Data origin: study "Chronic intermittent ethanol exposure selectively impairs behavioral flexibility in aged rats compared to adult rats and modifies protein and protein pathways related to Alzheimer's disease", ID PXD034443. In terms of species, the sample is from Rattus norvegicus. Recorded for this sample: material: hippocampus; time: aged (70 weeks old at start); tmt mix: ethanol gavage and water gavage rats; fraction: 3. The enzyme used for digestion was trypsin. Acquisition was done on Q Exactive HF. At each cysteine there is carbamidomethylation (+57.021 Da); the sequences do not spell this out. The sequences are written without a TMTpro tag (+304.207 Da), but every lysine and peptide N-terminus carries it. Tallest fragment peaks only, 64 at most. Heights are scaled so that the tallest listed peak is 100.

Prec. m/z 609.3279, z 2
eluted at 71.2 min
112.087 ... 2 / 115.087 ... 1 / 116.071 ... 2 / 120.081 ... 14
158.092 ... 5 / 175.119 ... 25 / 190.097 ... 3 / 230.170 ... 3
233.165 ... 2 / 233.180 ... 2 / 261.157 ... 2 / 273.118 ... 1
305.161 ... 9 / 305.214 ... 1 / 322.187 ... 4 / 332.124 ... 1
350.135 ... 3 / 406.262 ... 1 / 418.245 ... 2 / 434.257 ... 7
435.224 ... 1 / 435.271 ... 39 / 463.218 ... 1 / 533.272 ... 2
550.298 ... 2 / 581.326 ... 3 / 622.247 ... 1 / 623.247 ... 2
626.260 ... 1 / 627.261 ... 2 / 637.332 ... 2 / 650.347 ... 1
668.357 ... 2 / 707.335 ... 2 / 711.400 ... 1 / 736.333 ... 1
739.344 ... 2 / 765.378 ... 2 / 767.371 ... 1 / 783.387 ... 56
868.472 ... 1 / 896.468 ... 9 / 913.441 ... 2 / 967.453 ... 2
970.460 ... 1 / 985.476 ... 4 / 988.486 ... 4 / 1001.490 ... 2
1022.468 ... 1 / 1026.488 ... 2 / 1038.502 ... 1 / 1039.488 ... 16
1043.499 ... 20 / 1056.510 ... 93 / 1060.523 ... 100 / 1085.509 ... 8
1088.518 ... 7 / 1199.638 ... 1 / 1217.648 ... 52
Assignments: 175.119 (y1 +R), 322.187 (y2 +F), 435.271 (y3 +I), 550.298 (y4 +D), 637.332 (y5 +S), 434.257 (b1 +E), 581.326 (b2 +F), 668.357 (b3 +S), 783.387 (b4 +D), 896.468 (b5 +I), 158.092 (y1-NH3), 305.161 (y2-NH3), 418.245 (y3-NH3), 533.272 (y4-NH3), 767.371 (y6-NH3), 650.347 (b3-H2O), 765.378 (b4-H2O), 406.262 (a1), 868.472 (a5), 1217.648 (precursor), 332.124 (int FSD-H2O), 350.135 (int FSD), 463.218 (int FSDI), 112.087 (immonium R-NH3), 120.081 (immonium F), 305.214 (tag ion)
Possible identities:
1) EFSDIFR | near certain
Modifications: only the fixed ones
Calculated mass: 1216.6413 Da
Precursor error: -0.0 ppm
Intensity explained: 46%
Backbone bonds with an ion: 6 of 6
Source protein: Vesicle-fusing ATPase (Nsf, Q9QUL6)
Location: 226-232
Taxon: Rattus norvegicus
Observed mass: 1216.641 Da
Order not fixed by the main ion series: none